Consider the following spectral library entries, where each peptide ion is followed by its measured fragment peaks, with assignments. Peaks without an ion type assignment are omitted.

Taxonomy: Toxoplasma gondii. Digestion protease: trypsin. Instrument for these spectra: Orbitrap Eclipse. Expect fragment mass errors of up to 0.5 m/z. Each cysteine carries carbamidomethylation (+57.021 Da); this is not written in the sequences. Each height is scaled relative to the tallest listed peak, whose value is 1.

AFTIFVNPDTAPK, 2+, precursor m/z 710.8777
[
120.10 <0.27> Imm-F
147.20 <0.06> y1
191.20 <0.31> a2
219.12 <0.39> b2
244.23 <0.22> y2
302.17 <0.49> b3-18
315.23 <0.11> y3
320.23 <0.45> b3
405.28 <0.08> a4
415.31 <0.25> b4-18
416.30 <0.20> y4
433.28 <0.08> b4
514.36 <0.09> y5-17
562.40 <0.07> b5-18
580.51 <0.09> b5
628.44 <0.52> y6
629.44 <0.15> y6 13C
661.58 <0.08> b6-18
679.45 <0.08> b6
702.04 <0.13> precursor-18^2+
742.47 <0.51> y7
743.47 <0.17> y7 13C
841.55 <0.55> y8
842.45 <0.19> y8 13C
988.65 <1.00> y9
989.63 <0.60> y9 13C
1101.75 <0.22> y10
1102.67 <0.12> y10 13C
1202.76 <0.13> y11
1203.80 <0.08> y11 13C
]
Certainty: firm, 99%

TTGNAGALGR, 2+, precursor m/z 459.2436
[
74.02 <0.19> a1
86.05 <0.68> Imm-L/I
175.06 <0.73> y1 or a2
185.14 <0.19> b2-18
203.21 <0.20> b2
232.12 <0.14> y2 or a3
242.22 <0.10> b3-18
345.17 <0.24> y3
356.28 <0.10> b4-18
374.24 <0.11> b4
416.33 <0.12> y4
428.19 <0.09> b5-17
473.34 <0.96> y5
474.35 <0.12> y5 13C
544.39 <0.35> y6
545.44 <0.11> y6 13C
658.53 <0.26> y7
715.41 <1.00> y8
716.50 <0.45> y8 13C
816.43 <0.12> y9
]
Certainty: firm, 99%

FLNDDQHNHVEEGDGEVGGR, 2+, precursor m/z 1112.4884
[
110.12 <0.12> Imm-H
175.14 <0.15> y1
233.26 <0.15> a2
272.21 <0.08> y3-17
289.21 <0.17> y3
371.29 <0.10> y4-17
388.30 <0.27> y4
389.27 <0.08> y4 13C
574.37 <1.00> y6
575.37 <0.30> y6 13C
605.33 <0.09> b5
689.41 <0.08> y7
729.45 <0.07> y8-17
746.48 <0.54> y8
747.48 <0.17> y8 13C
810.63 <0.09> y15^2+
842.47 <0.16> a7
867.90 <0.08> y16^2+
870.46 <0.18> b7
871.49 <0.08> b7 13C
875.46 <0.31> y9
876.47 <0.11> y9 13C
925.68 <0.07> y17^2+
967.48 <0.08> b8-17
982.76 <0.13> y18^2+
984.56 <0.16> b8
985.50 <0.12> b8 13C
986.54 <0.15> y10-18
1004.55 <0.54> y10
1005.56 <0.26> y10 13C
1093.67 <0.11> a9
1103.76 <0.70> precursor-18^2+
1121.58 <0.19> b9
1122.59 <0.13> b9 13C
1220.65 <0.10> b10
1221.66 <0.07> b10 13C
1240.66 <0.45> y12
1241.68 <0.27> y12 13C
1337.66 <0.10> y13-17
1338.74 <0.07> y13-17 13C
1354.71 <0.37> y13
1355.69 <0.26> y13 13C
1491.80 <0.14> y14
1492.82 <0.11> y14 13C
1650.82 <0.08> b14
]
Certainty: firm, 99%